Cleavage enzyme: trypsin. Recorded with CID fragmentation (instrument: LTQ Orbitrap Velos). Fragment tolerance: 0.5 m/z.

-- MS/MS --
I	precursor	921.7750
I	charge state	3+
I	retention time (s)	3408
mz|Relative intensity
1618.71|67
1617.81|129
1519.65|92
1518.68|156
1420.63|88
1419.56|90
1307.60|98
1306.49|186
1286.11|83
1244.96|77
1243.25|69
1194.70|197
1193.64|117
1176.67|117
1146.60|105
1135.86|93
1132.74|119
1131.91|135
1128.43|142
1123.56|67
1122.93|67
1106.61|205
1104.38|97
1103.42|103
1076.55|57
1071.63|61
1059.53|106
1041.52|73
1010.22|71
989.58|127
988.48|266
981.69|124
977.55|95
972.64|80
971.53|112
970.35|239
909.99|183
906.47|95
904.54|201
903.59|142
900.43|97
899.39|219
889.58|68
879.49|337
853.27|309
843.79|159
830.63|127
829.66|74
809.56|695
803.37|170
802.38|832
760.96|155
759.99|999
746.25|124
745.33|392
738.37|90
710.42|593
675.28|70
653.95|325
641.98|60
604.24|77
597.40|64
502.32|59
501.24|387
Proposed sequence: NM(+15.99)ITGAAQM(+15.99)DGAILVVSDADGPMPQTK
Conf.: highly likely, 90%
Chemical formula: C114H191N31O42S3 | Theoretical neutral mass: 2762.2925 Da | Precursor error: +3.9 ppm | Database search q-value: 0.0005 | Precursor neutral mass: 2762.303 Da
Peaks accounted for:
  597.40 b12^2
  653.95 b13^2
  675.28 b7
  710.42 b14^2
  759.99 b15^2
  809.56 b16^2
  853.27 b17^2
  1041.52 y10-H2O
  1059.53 y10
  1128.43 y11-H2O
  1146.60 y11
  1193.64 b12
  1194.70 b24^2
  1306.49 b13
  1307.60 b13 M+1
  1419.56 b14
  1420.63 b14 M+1
  1518.68 b15
  1519.65 b15 M+1
  1617.81 b16
  1618.71 b16 M+1